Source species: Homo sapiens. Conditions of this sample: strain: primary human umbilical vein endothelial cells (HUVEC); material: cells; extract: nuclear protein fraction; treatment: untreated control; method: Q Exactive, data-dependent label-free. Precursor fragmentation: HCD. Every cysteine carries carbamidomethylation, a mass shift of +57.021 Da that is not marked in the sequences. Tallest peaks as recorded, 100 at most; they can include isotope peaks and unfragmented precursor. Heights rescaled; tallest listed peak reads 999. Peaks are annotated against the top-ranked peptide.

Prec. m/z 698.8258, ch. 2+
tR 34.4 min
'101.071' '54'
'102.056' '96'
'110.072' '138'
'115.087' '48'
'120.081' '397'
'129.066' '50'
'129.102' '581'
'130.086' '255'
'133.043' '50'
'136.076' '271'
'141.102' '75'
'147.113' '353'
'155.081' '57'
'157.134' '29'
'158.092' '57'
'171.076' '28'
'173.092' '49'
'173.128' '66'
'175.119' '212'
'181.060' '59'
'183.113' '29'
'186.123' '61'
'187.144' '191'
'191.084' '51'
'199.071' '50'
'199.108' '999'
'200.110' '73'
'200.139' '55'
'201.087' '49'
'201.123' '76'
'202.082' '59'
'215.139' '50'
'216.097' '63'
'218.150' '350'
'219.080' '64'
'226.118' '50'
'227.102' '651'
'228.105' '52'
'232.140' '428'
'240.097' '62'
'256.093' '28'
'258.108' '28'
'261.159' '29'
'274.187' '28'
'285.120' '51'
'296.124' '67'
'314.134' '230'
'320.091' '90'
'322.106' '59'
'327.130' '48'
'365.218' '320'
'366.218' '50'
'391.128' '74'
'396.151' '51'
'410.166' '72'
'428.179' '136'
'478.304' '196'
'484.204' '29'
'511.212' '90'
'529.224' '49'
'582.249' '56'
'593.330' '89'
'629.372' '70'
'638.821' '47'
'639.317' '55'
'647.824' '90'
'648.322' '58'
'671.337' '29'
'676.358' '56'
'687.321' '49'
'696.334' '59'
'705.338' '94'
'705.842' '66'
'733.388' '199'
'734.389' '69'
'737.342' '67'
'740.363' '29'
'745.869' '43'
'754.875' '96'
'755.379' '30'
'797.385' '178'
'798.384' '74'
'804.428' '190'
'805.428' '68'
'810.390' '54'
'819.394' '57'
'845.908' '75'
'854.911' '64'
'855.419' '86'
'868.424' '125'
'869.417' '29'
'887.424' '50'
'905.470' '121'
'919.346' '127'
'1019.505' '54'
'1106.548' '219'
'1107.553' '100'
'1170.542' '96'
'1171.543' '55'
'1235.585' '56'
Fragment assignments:
y(1) +K: 147.113
y(2) +A: 218.150
y(3) +F: 365.218
y(4) +I: 478.304
y(5) +D: 593.330
y(6) +M[Oxidation]: 740.363
y(7) +G: 797.385
y(8) +A: 868.424
y(11) +SNT: 1170.542
b(2) +PE: 227.102
b(3) +S: 314.134
b(4) +N: 428.179
b(5) +T: 529.224
b(9): 919.346
y(1)-H2O: 129.102
y(1)-NH3: 130.086
y(2)-H2O: 200.139
y(2)-NH3: 201.123
y(7)-CH4SO: 733.388
y(8)-CH4SO: 804.428
y(9)-CH4SO: 905.470
y(11)-CH4SO: 1106.548
y(12)-CH4SO: 1235.585
b(3)-H2O: 296.124
b(4)-H2O: 410.166
b(5)-H2O: 511.212
b(6)-H2O: 582.249
a(2): 199.108
internal-AG-CO: 101.071
internal-AG: 129.066
internal-TA-H2O: 155.081
internal-TA: 173.092
internal-SN: 202.082
internal-NT: 216.097
internal-IF: 261.159
internal-GM[Oxidation]D: 320.091
internal-AGM[Oxidation]D: 391.128
imm E: 102.056
imm F: 120.081
a(2) isotope: 200.110
b(2) isotope: 228.105
y(3) isotope: 366.218
y(7)-CH4SO isotope: 734.389
y(7) isotope: 798.384
y(8)-CH4SO isotope: 805.428
y(11)-CH4SO isotope: 1107.553
y(11) isotope: 1171.543
Likeliest peptide: PESNTAGM[Oxidation]DIFAK (prob. 0.99)
PTMs: oxidation on M8
Calculated monoisotopic mass: 1395.6340 Da
Precursor error: +2.2 ppm
Share of listed intensity explained: 66%
Cleavages seen: 11 of 12
Protein match: Chloride intracellular channel protein 4 (CLIC4, Q9Y696)
Protein positions: 112-124
Protein's organism: Homo sapiens
Order not fixed by the main ion series: P1-E2